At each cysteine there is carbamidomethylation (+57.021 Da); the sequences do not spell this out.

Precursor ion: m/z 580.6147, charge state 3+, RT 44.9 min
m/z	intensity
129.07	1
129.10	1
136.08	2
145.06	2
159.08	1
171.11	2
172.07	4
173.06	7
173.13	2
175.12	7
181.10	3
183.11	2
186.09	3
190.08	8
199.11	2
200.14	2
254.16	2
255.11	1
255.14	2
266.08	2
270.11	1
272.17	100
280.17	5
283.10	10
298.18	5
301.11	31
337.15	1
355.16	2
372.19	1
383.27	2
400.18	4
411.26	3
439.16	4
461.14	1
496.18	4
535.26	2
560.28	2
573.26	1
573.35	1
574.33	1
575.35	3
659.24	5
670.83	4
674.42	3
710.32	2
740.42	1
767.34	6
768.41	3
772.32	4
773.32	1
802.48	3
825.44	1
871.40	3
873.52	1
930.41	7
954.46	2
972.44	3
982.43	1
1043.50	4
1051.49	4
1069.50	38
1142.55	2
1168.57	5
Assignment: DGQVPTVLYGHGEDPR - 0.99
Elemental formula: C75H114N22O26
Theoretical neutral mass: 1738.8275 Da
Mass error: -3.0 ppm
Order not fixed by the main ion series: D1-G2, P5-T6, G12-D14
Peak labels: y1 (175.12), y2 (272.17), y5 (573.26), y6 (710.32), y7 (767.34), y8 (930.41), y9 (1043.50), y10 (1142.55), y12^2 (670.83), b2 (173.06), b3 (301.11), b4 (400.18), y2-H2O (254.16), y2-NH3 (255.14), b3-H2O (283.10), a2 (145.06), a4 (372.19), internal PT-CO (171.11), internal PT-H2O (181.10), internal GQ (186.09), internal PT (199.11), internal VPT-H2O (280.17), internal VPT (298.18), internal PTVL (411.26), internal HGED (439.16), Y immonium (136.08)

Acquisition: The digestion used trypsin. MS/MS on Q Exactive, fragmentation by HCD.